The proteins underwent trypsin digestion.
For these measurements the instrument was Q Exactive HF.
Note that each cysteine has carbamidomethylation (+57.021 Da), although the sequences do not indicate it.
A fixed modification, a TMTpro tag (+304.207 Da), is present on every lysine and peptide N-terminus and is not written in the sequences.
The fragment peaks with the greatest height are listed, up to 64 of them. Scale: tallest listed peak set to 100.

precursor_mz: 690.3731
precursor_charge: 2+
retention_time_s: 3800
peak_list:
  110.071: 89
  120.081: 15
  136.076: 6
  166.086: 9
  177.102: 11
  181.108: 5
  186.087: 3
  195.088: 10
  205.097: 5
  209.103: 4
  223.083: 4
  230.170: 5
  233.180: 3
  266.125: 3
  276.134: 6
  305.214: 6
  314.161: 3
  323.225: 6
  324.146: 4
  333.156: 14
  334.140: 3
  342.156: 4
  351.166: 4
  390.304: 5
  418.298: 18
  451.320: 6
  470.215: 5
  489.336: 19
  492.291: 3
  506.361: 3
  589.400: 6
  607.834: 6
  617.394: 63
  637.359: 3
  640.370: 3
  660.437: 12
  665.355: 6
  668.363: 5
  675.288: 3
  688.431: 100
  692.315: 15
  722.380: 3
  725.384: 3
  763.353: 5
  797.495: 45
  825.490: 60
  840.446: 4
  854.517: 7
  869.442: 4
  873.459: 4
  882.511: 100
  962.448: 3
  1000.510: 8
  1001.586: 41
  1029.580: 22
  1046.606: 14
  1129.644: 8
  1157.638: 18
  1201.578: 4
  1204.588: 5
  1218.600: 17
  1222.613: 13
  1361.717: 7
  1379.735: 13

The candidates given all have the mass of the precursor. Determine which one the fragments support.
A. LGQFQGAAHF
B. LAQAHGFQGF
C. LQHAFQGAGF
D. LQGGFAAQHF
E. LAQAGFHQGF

LAQAHGFQGF, option B. The number of matched b and y ions is 4 for A, 14 for B, 7 for C, 4 for D and 12 for E.

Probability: 99%
Labelled peaks:
y1 166.09
y3 351.17
y6 692.32
y7 763.35
y9 962.45
b1 418.30
b2 489.34
b3 617.39
b4 688.43
b5 825.49
b6 882.51
b7 1029.58
b8 1157.64
b9^2 607.83
y2-H2O 205.10
y3-H2O 333.16
y3-NH3 334.14
y6-NH3 675.29
a1 390.30
a3 589.40
a4 660.44
a5 797.50
a6 854.52
a7 1001.59
a8 1129.64
prec 1379.74
internal AH-CO 181.11
internal QG 186.09
internal HG 195.09
internal AH 209.10
internal AHG 266.13
internal FQ 276.13
internal HGF 342.16
internal HGFQ 470.22
Imm-H 110.07
Imm-F 120.08
whole tag 305.21